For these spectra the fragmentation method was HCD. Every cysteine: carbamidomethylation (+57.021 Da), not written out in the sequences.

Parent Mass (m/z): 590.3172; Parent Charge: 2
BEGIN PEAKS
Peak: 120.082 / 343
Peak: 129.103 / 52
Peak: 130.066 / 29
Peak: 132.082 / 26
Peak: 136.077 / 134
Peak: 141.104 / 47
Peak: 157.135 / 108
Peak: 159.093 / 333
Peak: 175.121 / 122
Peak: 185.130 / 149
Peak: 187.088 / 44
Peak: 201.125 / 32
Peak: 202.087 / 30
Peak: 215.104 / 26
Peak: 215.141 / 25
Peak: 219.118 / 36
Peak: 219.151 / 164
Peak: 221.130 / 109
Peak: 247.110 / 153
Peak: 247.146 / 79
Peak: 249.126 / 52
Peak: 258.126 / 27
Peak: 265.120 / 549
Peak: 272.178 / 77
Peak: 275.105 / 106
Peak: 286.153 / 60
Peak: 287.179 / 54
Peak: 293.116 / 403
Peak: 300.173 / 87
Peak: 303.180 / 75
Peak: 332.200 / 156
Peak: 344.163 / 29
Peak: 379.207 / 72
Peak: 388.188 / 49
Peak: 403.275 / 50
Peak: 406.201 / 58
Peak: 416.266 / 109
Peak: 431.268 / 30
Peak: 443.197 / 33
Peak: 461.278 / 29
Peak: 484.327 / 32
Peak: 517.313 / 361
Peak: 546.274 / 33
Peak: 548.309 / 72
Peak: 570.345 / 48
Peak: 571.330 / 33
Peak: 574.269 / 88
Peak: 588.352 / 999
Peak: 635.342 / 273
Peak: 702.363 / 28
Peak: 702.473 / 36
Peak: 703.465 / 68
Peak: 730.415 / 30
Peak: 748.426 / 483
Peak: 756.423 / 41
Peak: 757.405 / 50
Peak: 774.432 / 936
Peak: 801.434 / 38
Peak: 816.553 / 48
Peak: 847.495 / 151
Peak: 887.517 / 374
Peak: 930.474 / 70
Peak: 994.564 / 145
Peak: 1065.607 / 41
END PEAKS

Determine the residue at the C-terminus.
Arginine (R)

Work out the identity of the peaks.
175.12 -> y1 | 303.18 -> y2 | 416.27 -> y3 | 517.31 -> y4 | 588.35 -> y5 | 774.43 -> y6 | 887.52 -> y7 | 293.12 -> b2 | 406.20 -> b3 | 286.15 -> y2-17 | 570.35 -> y5-18 | 571.33 -> y5-17 | 756.42 -> y6-18 | 757.41 -> y6-17 | 379.21 -> y6-17^2+ | 275.11 -> b2-18 | 388.19 -> b3-18 | 574.27 -> b4-18 | 265.12 -> a2 | 215.14 -> int. TI | 258.13 -> int. WA | 272.18 -> int. LW-28 | 300.17 -> int. LW | 136.08 -> imm. Y | 159.09 -> imm. W

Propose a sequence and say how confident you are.
EYLWATIQR
Match confidence: 99%

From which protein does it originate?
Beta-1,3-galactosyl-O-glycosyl-glycoprotein beta-1,6-N-acetylglucosaminyltransferase (GCNT1, Q02742), residues 320 to 328.

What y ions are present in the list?
y1, y2, y3, y4, y5, y6 and y7.

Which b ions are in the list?
b2 and b3.

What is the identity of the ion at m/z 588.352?
At m/z 588.352 the ion is y5, which denotes the last 5 residues (ATIQR), charge 1+.